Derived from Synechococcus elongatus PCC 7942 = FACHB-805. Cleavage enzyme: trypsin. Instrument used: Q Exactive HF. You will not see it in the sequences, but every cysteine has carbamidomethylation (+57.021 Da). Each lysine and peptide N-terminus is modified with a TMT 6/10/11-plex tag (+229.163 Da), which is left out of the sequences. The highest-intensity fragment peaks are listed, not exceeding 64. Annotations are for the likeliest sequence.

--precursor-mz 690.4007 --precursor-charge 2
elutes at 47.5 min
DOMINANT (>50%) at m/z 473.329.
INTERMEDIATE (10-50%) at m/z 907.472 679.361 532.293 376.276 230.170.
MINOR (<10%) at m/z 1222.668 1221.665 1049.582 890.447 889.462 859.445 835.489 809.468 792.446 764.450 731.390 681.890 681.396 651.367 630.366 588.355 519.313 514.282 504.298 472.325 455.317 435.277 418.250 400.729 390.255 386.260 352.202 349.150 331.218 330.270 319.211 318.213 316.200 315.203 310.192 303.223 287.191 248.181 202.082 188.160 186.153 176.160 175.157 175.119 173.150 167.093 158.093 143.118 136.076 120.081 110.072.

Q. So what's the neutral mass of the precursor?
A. 1378.787 Da = 2 × (m/z − 1.00728).

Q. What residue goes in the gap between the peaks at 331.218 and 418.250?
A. It works out to 87.032, which fits serine (S) (residue mass 87.032).

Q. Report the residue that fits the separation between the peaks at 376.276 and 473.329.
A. The gap is 97.053, which matches proline (P), residue mass 97.053.

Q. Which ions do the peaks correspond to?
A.
y1+ +K	376.276
y2+ +P	473.329
y3+ +D	588.355
y7+	1049.582
b1+ +T	331.218
b2+ +S	418.250
b3+ +N	532.293
b4+ +F	679.361
b5+ +L	792.446
b6+ +D	907.472
y2-H2O+	455.317
b3-H2O+	514.282
b6-H2O+	889.462
b6-NH3+	890.447
a1+	303.223
a2+	390.255
a3+	504.298
a4+	651.367
a5+	764.450
p-H2O++	681.396
p-NH3++	681.890
int. SN	202.082
int. SNF	349.150
Imm-F	120.081
tag ion	230.170

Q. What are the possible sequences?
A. TSNFLDPK
Chance of being right: 99%